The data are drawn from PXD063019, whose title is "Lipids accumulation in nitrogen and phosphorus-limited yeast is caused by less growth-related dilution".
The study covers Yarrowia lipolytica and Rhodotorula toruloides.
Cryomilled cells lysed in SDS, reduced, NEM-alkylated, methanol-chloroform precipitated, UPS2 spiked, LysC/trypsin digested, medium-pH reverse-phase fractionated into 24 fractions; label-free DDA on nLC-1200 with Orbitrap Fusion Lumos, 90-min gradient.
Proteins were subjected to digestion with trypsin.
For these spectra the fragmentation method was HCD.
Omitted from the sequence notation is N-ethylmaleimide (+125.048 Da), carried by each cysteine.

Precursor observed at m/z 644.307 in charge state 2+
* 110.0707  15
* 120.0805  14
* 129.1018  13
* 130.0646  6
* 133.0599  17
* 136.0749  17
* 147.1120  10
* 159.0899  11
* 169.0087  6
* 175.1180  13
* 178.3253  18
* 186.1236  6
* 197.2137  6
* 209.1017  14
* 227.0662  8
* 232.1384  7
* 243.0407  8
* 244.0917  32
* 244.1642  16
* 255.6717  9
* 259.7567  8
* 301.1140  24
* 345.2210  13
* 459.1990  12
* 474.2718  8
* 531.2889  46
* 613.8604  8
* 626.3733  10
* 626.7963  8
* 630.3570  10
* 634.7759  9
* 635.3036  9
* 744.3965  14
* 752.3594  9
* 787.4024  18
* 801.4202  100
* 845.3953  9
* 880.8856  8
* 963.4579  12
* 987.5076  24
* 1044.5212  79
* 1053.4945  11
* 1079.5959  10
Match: DQGWGNVGELGR
Conf.: high, 99%
PTMs: none
Order taken from the database: D1-Q2
Marked peaks:
m/z 159.0899: immonium W
m/z 175.1180: y1+
m/z 227.0662: b2-NH3+
m/z 232.1384: y2+
m/z 244.0917: b2+
m/z 301.1140: b3+
m/z 345.2210: y3+
m/z 474.2718: y4+
m/z 531.2889: y5+
m/z 630.3570: y6+
m/z 635.3036: prec-H2O++
m/z 744.3965: y7+
m/z 801.4202: y8+
m/z 987.5076: y9+
m/z 1044.5212: y10+